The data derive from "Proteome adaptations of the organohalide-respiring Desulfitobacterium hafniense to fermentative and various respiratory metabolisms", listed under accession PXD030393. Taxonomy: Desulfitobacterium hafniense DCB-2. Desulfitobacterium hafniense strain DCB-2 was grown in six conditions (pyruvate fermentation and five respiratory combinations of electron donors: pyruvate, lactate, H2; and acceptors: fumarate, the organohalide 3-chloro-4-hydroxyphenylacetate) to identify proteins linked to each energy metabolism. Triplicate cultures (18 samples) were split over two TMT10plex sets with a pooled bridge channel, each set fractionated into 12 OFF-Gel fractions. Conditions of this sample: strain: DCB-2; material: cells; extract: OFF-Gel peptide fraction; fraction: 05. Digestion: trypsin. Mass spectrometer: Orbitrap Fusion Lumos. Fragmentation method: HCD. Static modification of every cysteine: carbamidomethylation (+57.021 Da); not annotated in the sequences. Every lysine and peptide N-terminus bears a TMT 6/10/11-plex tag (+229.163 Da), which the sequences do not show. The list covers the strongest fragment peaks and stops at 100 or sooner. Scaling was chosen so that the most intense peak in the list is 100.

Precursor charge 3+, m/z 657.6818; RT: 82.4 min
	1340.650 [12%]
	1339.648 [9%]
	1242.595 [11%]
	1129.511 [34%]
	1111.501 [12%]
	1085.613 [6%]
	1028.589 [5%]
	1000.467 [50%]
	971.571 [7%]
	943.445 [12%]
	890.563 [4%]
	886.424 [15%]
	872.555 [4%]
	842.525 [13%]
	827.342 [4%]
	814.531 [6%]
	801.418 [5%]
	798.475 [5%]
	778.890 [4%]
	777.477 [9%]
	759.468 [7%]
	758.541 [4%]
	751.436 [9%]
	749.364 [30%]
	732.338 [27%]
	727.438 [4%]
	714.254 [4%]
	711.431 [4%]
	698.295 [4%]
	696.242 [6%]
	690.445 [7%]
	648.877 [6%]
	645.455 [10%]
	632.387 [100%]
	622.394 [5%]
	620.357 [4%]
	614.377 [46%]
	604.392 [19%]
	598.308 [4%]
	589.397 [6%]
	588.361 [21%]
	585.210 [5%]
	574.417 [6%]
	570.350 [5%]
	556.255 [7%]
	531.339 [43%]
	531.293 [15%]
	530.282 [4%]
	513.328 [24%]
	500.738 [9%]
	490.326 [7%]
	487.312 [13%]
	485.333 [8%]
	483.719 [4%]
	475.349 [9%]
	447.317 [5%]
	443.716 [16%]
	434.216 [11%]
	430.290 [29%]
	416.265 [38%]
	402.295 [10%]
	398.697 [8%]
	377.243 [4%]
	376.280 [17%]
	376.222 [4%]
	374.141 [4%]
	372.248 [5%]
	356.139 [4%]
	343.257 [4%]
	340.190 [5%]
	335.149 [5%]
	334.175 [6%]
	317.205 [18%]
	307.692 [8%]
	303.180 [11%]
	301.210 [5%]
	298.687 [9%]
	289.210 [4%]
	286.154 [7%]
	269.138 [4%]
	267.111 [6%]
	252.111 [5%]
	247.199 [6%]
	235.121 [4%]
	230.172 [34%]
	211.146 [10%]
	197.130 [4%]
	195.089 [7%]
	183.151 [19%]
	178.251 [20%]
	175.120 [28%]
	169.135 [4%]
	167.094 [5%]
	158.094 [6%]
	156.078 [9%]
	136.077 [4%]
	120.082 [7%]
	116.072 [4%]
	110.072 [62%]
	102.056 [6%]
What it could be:
#1 SLTTPLEGGHW[Dioxidation]DIQR [good]
Modifications: dioxidation on W11
Formula: C83[13C]4H136N23[15N]O28
Theoretical neutral mass: 1970.0060 Da
Precursor error: +8.9 ppm
Matched intensity: 70%
From protein: Membrane dipeptidase (Dhaf_3100, B8G062)
Location: 23-37
Precursor neutral mass: 1970.024 Da
Marked peaks:
175.12: y1
303.18: y2
416.27: y3
531.29: y4
749.36: y5
886.42: y6
443.72: y6²⁺
943.45: y7
1000.47: y8
500.74: y8²⁺
1129.51: y9
1242.60: y10
1339.65: y11
317.21: b1
430.29: b2
531.34: b3
632.39: b4
842.53: b6
971.57: b7
1028.59: b8
1085.61: b9
158.09: y1-NH3
286.15: y2-NH3
732.34: y5-NH3
1111.50: y9-H2O
556.26: y9-H2O²⁺
513.33: b3-H2O
614.38: b4-H2O
711.43: b5-H2O
289.21: a1
402.30: a2
604.39: a4
814.53: a6
167.09: internal GH-CO
183.15: internal PL-CO
195.09: internal GH
211.15: internal PL
252.11: internal GGH
340.19: internal PLE
356.14: internal HW[Dioxidation]
102.06: imm E
110.07: imm H
230.17: intact tag
1340.65: y11 iso1